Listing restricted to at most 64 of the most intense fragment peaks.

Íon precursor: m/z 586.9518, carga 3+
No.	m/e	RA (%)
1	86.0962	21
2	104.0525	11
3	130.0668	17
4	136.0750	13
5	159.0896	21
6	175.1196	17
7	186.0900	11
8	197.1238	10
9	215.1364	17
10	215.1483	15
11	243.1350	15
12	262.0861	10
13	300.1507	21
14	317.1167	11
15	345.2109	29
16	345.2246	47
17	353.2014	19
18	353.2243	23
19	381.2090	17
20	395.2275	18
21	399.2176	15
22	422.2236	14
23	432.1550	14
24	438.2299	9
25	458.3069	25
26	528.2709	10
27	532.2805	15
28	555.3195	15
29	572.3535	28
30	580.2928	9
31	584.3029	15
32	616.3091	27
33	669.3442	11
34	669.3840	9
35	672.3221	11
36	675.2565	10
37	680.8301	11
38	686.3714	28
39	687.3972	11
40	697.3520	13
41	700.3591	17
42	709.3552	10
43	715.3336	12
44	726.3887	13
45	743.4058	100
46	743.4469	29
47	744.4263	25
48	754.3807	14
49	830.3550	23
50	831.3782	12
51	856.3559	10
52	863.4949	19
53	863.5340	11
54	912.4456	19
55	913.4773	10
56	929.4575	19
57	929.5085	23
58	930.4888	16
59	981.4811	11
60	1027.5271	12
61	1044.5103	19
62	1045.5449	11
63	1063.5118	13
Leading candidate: ELGVGQMDWGNNLGLR (near certain)
Precursor error: -10.4 ppm
Intensity explained: 47%
Backbone bonds with an ion: 11 of 15
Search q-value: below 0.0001
Source protein: 182 kDa tankyrase-1-binding protein (TNKS1BP1, Q9C0C2)
Location: 1303-1318
Neutral mass: 1757.834 Da
Stretches of unproven order: E1-L2, G5-Q6, G10-N11, G14-L15
Ions assigned: imm L/I = 86.0962; imm M = 104.0525; imm W = 159.0896; y1 = 175.1196; a2 = 215.1364; b2 = 243.1350; b3 = 300.1507; y3 = 345.2246; b4-H2O = 381.2090; b4 = 399.2176; internal GQMD = 432.1550; b5-H2O = 438.2299; y4 = 458.3069; y5-NH3 = 555.3195; y5 = 572.3535; b6 = 584.3029; y12-NH3++ = 672.3221; y12++ = 680.8301; b7 = 715.3336; y7-NH3 = 726.3887; y7 = 743.4058; b8 = 830.3550; y8 = 929.5085; y9 = 1044.5103

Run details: The origin of the sample is Homo sapiens. Shotgun proteome profiling of a human induced pluripotent stem cell line using a long monolithic silica C18 column without prefractionation. Replicate injections were measured to build a protein database; no experimental comparison is designed. Recorded for this sample: material: induced pluripotent stem cells; strain: 32R1-P32. The proteins were cleaved with trypsin. The mass spectrometer was TripleTOF 5600.